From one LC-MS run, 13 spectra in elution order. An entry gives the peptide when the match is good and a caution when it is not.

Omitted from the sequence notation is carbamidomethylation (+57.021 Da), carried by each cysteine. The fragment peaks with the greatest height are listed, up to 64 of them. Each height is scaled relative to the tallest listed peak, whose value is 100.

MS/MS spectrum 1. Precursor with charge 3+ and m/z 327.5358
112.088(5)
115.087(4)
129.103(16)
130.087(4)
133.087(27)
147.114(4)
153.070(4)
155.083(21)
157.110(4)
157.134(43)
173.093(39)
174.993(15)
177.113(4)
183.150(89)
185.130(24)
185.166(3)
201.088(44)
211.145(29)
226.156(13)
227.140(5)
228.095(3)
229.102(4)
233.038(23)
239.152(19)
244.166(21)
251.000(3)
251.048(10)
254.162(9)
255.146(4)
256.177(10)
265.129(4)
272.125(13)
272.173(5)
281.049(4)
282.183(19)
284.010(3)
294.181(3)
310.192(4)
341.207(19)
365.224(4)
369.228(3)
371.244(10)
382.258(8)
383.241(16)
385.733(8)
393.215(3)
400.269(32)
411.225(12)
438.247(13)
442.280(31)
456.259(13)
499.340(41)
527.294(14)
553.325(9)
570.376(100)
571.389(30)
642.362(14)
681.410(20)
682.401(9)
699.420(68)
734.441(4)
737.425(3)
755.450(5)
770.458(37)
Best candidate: PLAEAVRPK (0.99)
Molecular formula: C44H77N13O12
Calculated monoisotopic mass: 979.5815 Da
Precursor error: +4.2 ppm
Order not shown by the fragments: none
Annotation: {"147.114": "y1", "244.166": "y2", "400.269": "y3", "499.340": "y4", "570.376": "y5", "699.420": "y6", "770.458": "y7", "385.733": "y7^2+", "442.280": "y8^2+", "211.145": "b2", "282.183": "b3", "411.225": "b4", "129.103": "y1-H2O", "130.087": "y1-NH3", "226.156": "y2-H2O", "227.140": "y2-NH3", "382.258": "y3-H2O", "383.241": "y3-NH3", "681.410": "y6-H2O", "682.401": "y6-NH3", "341.207": "y6-H2O^2+", "393.215": "b4-H2O", "183.150": "a2", "157.134": "internal-LA-CO", "173.093": "internal-AE-CO", "185.130": "internal-LA", "201.088": "internal-AE", "254.162": "internal-RP", "256.177": "internal-VR", "272.125": "internal-AEA", "456.259": "internal-EAVR", "112.088": "imm(R-NH3)"}

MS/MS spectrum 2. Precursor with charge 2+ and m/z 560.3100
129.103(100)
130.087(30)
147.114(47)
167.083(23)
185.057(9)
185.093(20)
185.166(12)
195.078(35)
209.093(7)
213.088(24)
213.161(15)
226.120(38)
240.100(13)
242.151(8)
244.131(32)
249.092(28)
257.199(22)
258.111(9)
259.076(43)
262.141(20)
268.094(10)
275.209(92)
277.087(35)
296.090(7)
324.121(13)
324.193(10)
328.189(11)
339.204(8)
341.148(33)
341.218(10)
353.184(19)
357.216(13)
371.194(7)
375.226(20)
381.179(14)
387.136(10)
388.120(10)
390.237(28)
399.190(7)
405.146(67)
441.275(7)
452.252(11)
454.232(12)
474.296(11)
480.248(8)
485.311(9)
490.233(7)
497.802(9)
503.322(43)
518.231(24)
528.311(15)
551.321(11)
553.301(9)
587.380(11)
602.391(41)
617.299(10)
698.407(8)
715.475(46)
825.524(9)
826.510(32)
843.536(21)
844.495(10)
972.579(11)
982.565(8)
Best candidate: M[Oxidation]EQLVLDKK (0.99)
Molecular formula: C48H86N12O16S
Calculated monoisotopic mass: 1118.6005 Da
Precursor error: +4.4 ppm
Order not shown by the fragments: none
Annotation: {"147.114": "y1", "275.209": "y2", "390.237": "y3", "503.322": "y4", "602.391": "y5", "715.475": "y6", "843.536": "y7", "972.579": "y8", "277.087": "b2", "405.146": "b3", "518.231": "b4", "617.299": "b5", "129.103": "y1-H2O", "130.087": "y1-NH3", "257.199": "y2-H2O", "485.311": "y4-H2O", "825.524": "y7-H2O", "826.510": "y7-NH3", "213.088": "b2-CH4SO", "259.076": "b2-H2O", "341.148": "b3-CH4SO", "387.136": "b3-H2O", "388.120": "b3-NH3", "454.232": "b4-CH4SO", "553.301": "b5-CH4SO", "249.092": "a2", "490.233": "a4", "528.311": "parent-CH4SO^2+", "185.166": "internal-LV-CO", "213.161": "internal-LV", "240.100": "internal-EQ-H2O", "242.151": "internal-QL", "244.131": "internal-DK", "258.111": "internal-EQ", "328.189": "internal-VLD", "341.218": "internal-QLV", "353.184": "internal-EQL-H2O", "357.216": "internal-LDK", "371.194": "internal-EQL", "441.275": "internal-LVLD"}

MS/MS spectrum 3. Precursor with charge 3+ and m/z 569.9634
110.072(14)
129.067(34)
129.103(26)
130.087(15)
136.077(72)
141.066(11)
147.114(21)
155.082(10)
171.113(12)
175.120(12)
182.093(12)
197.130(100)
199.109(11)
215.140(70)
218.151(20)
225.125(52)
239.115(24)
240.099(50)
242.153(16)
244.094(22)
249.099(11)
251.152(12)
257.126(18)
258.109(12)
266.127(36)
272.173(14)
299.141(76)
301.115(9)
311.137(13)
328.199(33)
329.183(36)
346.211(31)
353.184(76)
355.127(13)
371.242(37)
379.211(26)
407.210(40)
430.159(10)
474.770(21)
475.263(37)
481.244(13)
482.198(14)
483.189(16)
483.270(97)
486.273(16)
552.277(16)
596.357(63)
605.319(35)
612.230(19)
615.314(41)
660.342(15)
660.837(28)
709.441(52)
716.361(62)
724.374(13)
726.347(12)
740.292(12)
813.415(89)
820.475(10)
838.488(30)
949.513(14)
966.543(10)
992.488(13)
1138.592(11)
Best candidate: ELQQAGDQELLHQAK (0.99)
Molecular formula: C72H118N22O26
Calculated monoisotopic mass: 1706.8588 Da
Precursor error: +5.6 ppm
Order not shown by the fragments: E1-Q4, G6-D7
Annotation: {"147.114": "y1", "218.151": "y2", "346.211": "y3", "483.270": "y4", "596.357": "y5", "709.441": "y6", "838.488": "y7", "966.543": "y8", "1138.592": "y10", "605.319": "y11^2+", "129.103": "y1-H2O", "130.087": "y1-NH3", "328.199": "y3-H2O", "329.183": "y3-NH3", "820.475": "y7-H2O", "949.513": "y8-NH3", "474.770": "y8-H2O^2+", "475.263": "y8-NH3^2+", "660.342": "y12-H2O^2+", "660.837": "y12-NH3^2+", "724.374": "y13-H2O^2+", "225.125": "b2-H2O", "353.184": "b3-H2O", "481.244": "b4-H2O", "552.277": "b5-H2O", "215.140": "a2", "129.067": "internal-AG", "240.099": "internal-QE-H2O", "242.153": "internal-LQ", "244.094": "internal-DQ", "251.152": "internal-LH", "257.126": "internal-QQ", "258.109": "internal-QE", "266.127": "internal-HQ", "301.115": "internal-GDQ", "379.211": "internal-LHQ", "430.159": "internal-GDQE", "110.072": "imm(H)"}

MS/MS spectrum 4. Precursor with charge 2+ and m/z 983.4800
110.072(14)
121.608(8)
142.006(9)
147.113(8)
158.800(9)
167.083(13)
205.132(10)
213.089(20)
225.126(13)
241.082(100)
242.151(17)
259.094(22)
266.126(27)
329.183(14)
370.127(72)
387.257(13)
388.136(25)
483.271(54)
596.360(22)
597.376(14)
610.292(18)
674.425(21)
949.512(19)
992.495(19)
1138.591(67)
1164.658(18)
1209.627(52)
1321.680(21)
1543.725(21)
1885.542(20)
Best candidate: EEELQQAGDQELLHQAK (0.90)
Molecular formula: C82H132N24O32
Calculated monoisotopic mass: 1964.9439 Da
Precursor error: +0.8 ppm
Order not shown by the fragments: L4-Q6, G8-L12, H14-A16
Annotation: {"147.113": "y1", "483.271": "y4", "596.360": "y5", "1138.591": "y10", "1209.627": "y11", "259.094": "b2", "388.136": "b3", "329.183": "y3-NH3", "949.512": "y8-NH3", "241.082": "b2-H2O", "370.127": "b3-H2O", "242.151": "internal-LQ", "266.126": "internal-HQ", "110.072": "imm(H)"}

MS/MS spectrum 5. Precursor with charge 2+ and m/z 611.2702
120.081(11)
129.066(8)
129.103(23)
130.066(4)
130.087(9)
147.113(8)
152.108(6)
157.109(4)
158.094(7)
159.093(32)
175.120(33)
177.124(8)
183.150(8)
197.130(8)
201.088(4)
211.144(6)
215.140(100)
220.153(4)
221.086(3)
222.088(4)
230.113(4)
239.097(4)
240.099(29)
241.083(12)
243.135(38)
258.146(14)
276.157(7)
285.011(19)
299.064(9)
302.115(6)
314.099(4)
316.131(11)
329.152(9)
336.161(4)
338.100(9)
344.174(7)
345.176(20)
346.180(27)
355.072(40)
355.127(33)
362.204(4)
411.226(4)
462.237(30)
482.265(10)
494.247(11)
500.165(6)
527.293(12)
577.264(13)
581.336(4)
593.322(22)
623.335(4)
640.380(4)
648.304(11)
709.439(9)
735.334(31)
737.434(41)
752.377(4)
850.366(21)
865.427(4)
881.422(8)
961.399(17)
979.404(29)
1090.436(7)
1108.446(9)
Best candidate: LEEDSADWEK (0.99)
Molecular formula: C52H76N12O22
Calculated monoisotopic mass: 1220.5197 Da
Precursor error: +5.0 ppm
Order not shown by the fragments: none
Annotation: {"147.113": "y1", "276.157": "y2", "462.237": "y3", "577.264": "y4", "648.304": "y5", "735.334": "y6", "850.366": "y7", "979.404": "y8", "1108.446": "y9", "243.135": "b2", "129.103": "y1-H2O", "130.087": "y1-NH3", "258.146": "y2-H2O", "961.399": "y8-H2O", "1090.436": "y9-H2O", "215.140": "a2", "302.115": "internal-DW", "316.131": "internal-WE", "159.093": "imm(W)"}

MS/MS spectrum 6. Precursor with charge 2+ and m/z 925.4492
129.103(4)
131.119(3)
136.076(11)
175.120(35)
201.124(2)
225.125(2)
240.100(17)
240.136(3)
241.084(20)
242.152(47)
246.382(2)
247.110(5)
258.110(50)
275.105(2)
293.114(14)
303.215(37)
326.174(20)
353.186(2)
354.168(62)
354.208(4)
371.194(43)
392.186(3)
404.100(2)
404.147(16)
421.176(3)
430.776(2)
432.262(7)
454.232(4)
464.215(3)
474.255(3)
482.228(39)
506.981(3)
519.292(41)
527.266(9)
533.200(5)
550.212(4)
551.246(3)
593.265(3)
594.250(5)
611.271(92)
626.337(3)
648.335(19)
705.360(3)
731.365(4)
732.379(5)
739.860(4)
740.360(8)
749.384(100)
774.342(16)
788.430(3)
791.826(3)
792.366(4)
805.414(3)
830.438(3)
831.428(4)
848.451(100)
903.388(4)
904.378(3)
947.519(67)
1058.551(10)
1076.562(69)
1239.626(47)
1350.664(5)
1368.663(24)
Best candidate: [Gln->pyro-Glu]-QELQEYEVVTESEKR (0.99)
Molecular formula: C79H124N20O31
Calculated monoisotopic mass: 1848.8741 Da
Precursor error: +5.2 ppm
Order not shown by the fragments: Q1-E2
Annotation: {"175.120": "y1", "303.215": "y2", "432.262": "y3", "519.292": "y4", "648.335": "y5", "749.384": "y6", "848.451": "y7", "947.519": "y8", "1076.562": "y9", "1239.626": "y10", "1368.663": "y11", "805.414": "y13^2+", "241.084": "b2", "354.168": "b3", "482.228": "b4", "611.271": "b5", "774.342": "b6", "903.388": "b7", "731.365": "y6-H2O", "830.438": "y7-H2O", "831.428": "y7-NH3", "1058.551": "y9-H2O", "1350.664": "y11-H2O", "739.860": "y12-H2O^2+", "740.360": "y12-NH3^2+", "464.215": "b4-H2O", "593.265": "b5-H2O", "594.250": "b5-NH3", "326.174": "a3", "454.232": "a4", "201.124": "internal-VT", "240.100": "internal-QE-H2O", "242.152": "internal-LQ", "258.110": "internal-QE", "275.105": "internal-EY-H2O", "293.114": "internal-EY", "353.186": "internal-ELQ-H2O", "371.194": "internal-ELQ", "392.186": "internal-YEV", "421.176": "internal-QEY", "136.076": "imm(Y)"}

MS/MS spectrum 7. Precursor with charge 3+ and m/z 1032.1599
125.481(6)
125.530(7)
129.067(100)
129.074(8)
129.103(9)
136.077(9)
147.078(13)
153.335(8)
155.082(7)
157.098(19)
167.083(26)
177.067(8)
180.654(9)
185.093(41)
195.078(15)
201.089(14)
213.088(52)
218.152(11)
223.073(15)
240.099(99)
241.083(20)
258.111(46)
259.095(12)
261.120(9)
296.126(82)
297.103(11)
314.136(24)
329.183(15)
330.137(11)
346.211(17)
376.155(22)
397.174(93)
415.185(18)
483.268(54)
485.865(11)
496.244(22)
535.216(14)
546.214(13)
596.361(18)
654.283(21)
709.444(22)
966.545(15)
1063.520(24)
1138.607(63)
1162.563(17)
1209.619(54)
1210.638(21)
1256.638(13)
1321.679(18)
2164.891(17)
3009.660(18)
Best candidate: EQPSETVAESAEEELQQAGDQELLHQAK (0.90)
Molecular formula: C128H204N36O53
Calculated monoisotopic mass: 3093.4374 Da
Precursor error: +6.6 ppm
Order not shown by the fragments: E1-Q2, P3-V7, A8-Q17, G19-D20, Q21-E22, A27-K28
Annotation: {"218.152": "y2", "346.211": "y3", "483.268": "y4", "596.361": "y5", "709.444": "y6", "966.545": "y8", "1138.607": "y10", "1209.619": "y11", "1162.563": "y21^2+", "258.111": "b2", "129.103": "y1-H2O", "329.183": "y3-NH3", "240.099": "b2-H2O", "241.083": "b2-NH3", "654.283": "b6-H2O", "296.126": "internal-PSE-H2O", "314.136": "internal-PSE", "415.185": "internal-PSET"}

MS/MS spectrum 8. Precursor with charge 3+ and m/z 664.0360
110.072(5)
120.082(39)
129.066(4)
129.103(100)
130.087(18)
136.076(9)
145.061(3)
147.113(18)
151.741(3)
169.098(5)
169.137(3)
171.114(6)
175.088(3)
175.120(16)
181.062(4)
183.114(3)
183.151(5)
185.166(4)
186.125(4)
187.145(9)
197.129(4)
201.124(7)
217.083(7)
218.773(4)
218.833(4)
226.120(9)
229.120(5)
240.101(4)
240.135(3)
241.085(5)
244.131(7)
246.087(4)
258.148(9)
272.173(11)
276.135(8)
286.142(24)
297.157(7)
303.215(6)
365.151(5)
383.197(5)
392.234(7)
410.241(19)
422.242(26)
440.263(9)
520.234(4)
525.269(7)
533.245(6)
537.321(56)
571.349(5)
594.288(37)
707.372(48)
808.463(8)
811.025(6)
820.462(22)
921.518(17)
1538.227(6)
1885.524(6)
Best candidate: EGKIDGIIDKTIIGDFQK (0.90)
Molecular formula: C89H148N22O29
Calculated monoisotopic mass: 1989.0783 Da
Precursor error: +4.0 ppm
Order not shown by the fragments: E1-K10, G14-D15, F16-Q17
Annotation: {"147.113": "y1", "422.242": "y3", "594.288": "y5", "707.372": "y6", "820.462": "y7", "921.518": "y8", "129.103": "y1-H2O", "130.087": "y1-NH3", "258.148": "y2-NH3", "520.234": "y4-NH3", "297.157": "b3-H2O", "410.241": "b4-H2O", "525.269": "b5-H2O", "808.463": "b8-H2O", "171.114": "internal-GI", "186.125": "internal-GK", "201.124": "internal-ID-CO", "229.120": "internal-ID", "244.131": "internal-DK", "276.135": "internal-FQ", "286.142": "internal-IDG", "120.082": "imm(F)"}

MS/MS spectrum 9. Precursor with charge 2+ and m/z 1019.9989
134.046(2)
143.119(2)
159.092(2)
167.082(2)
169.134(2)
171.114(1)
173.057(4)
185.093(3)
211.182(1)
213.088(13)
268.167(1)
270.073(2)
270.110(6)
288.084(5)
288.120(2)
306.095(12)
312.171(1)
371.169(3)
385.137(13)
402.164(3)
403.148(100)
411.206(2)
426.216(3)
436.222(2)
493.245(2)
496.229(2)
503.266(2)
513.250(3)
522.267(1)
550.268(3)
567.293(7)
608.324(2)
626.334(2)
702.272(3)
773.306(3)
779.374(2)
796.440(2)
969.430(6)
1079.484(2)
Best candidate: GLSSWLGLQQPVAGGGQPN[Deamidated]GD (0.90)
Molecular formula: C88H135N25O31
Calculated monoisotopic mass: 2037.9756 Da
Precursor error: +3.8 ppm
Order not shown by the fragments: G1-L2, S3-Q10, P11-V12, G14-Q17, N19-G20
Annotation: {"134.046": "y1", "306.095": "y3", "403.148": "y4", "702.272": "y8", "773.306": "y9", "969.430": "y11", "171.114": "b2", "173.057": "y2-H2O", "288.084": "y3-H2O", "385.137": "y4-H2O", "1079.484": "y12-H2O", "513.250": "b5-H2O", "626.334": "b6-H2O", "796.440": "b8-H2O", "143.119": "a2", "185.093": "internal-PN[Deamidated]-CO", "213.088": "internal-PN[Deamidated]", "268.167": "internal-PVA", "270.110": "internal-PN[Deamidated]G", "159.092": "imm(W)"}

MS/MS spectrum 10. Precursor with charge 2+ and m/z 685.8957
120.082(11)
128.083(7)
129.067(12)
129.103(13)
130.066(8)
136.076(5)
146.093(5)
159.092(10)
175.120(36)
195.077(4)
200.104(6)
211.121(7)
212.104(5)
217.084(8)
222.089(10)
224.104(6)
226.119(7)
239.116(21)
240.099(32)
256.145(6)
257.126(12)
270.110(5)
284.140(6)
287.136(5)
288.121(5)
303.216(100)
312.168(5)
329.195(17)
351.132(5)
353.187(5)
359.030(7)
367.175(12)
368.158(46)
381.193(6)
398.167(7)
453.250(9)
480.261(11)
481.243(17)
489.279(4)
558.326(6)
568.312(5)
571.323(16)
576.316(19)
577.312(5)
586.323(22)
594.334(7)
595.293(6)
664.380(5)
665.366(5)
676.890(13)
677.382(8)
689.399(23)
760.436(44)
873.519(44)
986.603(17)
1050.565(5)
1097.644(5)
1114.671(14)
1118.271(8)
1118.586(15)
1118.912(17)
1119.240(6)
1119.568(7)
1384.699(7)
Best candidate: QQQILALSADKR (0.99)
Molecular formula: C58H103N19O19
Calculated monoisotopic mass: 1369.7678 Da
Precursor error: +6.6 ppm
Order not shown by the fragments: A9-D10
Annotation: {"175.120": "y1", "303.216": "y2", "489.279": "y4", "576.316": "y5", "689.399": "y6", "760.436": "y7", "873.519": "y8", "986.603": "y9", "1114.671": "y10", "257.126": "b2", "1097.644": "y10-NH3", "239.116": "b2-H2O", "240.099": "b2-NH3", "367.175": "b3-H2O", "368.158": "b3-NH3", "480.261": "b4-H2O", "481.243": "b4-NH3", "594.334": "b5-NH3", "664.380": "b6-H2O", "665.366": "b6-NH3", "1050.565": "b10-H2O", "676.890": "parent-H2O^2+", "677.382": "parent-NH3^2+"}

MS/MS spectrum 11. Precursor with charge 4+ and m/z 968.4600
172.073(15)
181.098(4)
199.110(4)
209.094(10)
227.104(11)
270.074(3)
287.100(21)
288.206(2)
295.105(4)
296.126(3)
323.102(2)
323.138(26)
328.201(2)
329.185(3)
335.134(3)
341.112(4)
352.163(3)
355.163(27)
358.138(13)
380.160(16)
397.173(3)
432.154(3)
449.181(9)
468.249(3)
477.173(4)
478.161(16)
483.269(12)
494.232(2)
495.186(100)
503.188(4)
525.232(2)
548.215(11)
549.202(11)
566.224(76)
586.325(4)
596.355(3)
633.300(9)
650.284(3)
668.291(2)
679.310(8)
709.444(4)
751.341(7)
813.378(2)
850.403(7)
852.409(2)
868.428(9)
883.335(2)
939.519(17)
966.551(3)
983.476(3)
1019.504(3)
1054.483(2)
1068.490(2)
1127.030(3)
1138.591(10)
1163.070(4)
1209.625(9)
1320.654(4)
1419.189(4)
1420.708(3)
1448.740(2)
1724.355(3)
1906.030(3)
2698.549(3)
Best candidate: QPNGDAPPEQPSETVAESAEEELQQAGDQELLHQAK (0.90)
Molecular formula: C161H252N46O65
Calculated monoisotopic mass: 3869.7828 Da
Precursor error: +7.3 ppm
Order not shown by the fragments: Q1-Q10, P11-A16, E17-A19, E20-Q25, G27-D28, Q29-E30, H33-K36
Annotation: {"483.269": "y4", "596.355": "y5", "709.444": "y6", "966.551": "y8", "1138.591": "y10", "1209.625": "y11", "983.476": "y17^2+", "1127.030": "y20^2+", "1419.189": "y26^2+", "328.201": "y3-H2O", "329.185": "y3-NH3", "1320.654": "y12-NH3", "1448.740": "y13-NH3", "209.094": "b2-NH3", "323.138": "b3-NH3", "380.160": "b4-NH3", "495.186": "b5-NH3", "566.224": "b6-NH3", "172.073": "internal-NG", "199.110": "internal-PE-CO", "227.104": "internal-PE", "287.100": "internal-NGD", "355.163": "internal-PEQ", "358.138": "internal-NGDA", "668.291": "internal-PEQPSE"}

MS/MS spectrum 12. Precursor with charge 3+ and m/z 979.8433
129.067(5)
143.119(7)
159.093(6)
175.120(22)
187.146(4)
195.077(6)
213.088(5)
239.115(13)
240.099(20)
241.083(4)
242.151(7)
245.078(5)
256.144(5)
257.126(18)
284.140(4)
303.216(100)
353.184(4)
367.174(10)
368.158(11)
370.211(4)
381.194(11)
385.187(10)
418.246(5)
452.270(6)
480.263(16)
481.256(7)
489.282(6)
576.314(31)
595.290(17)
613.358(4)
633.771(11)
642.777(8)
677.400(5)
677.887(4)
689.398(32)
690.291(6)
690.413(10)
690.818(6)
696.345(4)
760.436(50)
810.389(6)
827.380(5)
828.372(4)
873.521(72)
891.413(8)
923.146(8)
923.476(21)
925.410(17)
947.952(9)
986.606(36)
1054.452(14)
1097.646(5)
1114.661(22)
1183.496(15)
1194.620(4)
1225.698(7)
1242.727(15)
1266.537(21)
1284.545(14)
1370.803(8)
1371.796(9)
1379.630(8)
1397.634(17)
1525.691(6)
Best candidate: AVPPWVDTNDEETIQQQILALSADKR (0.90)
Molecular formula: C128H205N35O44
Calculated monoisotopic mass: 2936.4880 Da
Precursor error: +6.8 ppm
Order not shown by the fragments: A1-V2, P3-Q15
Annotation: {"175.120": "y1", "303.216": "y2", "418.246": "y3", "489.282": "y4", "576.314": "y5", "689.398": "y6", "760.436": "y7", "873.521": "y8", "986.606": "y9", "1114.661": "y10", "1242.727": "y11", "923.146": "y24^3+", "1097.646": "y10-NH3", "1225.698": "y11-NH3", "613.358": "y11-NH3^2+", "143.119": "a2", "242.151": "internal-IQ", "245.078": "internal-DE", "256.144": "internal-PW-CO", "257.126": "internal-QQ", "284.140": "internal-PW", "370.211": "internal-IQQ", "381.194": "internal-PPW", "385.187": "internal-QQQ", "480.263": "internal-VPPW", "595.290": "internal-PPWVD", "159.093": "imm(W)", "923.476": "y24^3+ isotope"}

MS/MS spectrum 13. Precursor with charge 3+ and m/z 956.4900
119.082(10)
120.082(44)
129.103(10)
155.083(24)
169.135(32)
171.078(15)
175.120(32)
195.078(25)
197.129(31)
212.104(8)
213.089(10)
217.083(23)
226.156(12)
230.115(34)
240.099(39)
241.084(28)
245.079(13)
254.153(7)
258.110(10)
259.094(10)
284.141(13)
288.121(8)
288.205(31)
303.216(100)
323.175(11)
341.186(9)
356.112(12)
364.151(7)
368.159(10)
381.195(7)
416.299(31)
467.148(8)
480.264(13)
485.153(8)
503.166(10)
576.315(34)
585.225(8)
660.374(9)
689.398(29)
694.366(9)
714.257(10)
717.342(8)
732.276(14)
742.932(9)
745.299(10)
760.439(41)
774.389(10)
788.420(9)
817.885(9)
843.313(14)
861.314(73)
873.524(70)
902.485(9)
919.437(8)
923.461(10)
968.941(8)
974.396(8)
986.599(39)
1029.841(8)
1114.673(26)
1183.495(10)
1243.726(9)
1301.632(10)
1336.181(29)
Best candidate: VPPWVDTNDEETIQQ[Deamidated]QILALSADKR (0.80); else VPPWVDTNDEETIQ[Deamidated]QQILALSADKR (0.10)
These differ only in where the modification sits.
Annotation, taking the likeliest candidate: {"175.120": "y1", "303.216": "y2", "576.315": "y5", "689.398": "y6", "760.439": "y7", "873.524": "y8", "986.599": "y9", "1114.673": "y10", "1243.726": "y11", "742.932": "y13^2+", "1336.181": "y23^2+", "197.129": "b2", "480.264": "b4", "694.366": "b6", "169.135": "a2", "381.195": "internal-PPW"}

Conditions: The sample originates from Homo sapiens. Tandem mass spectra were obtained by HCD.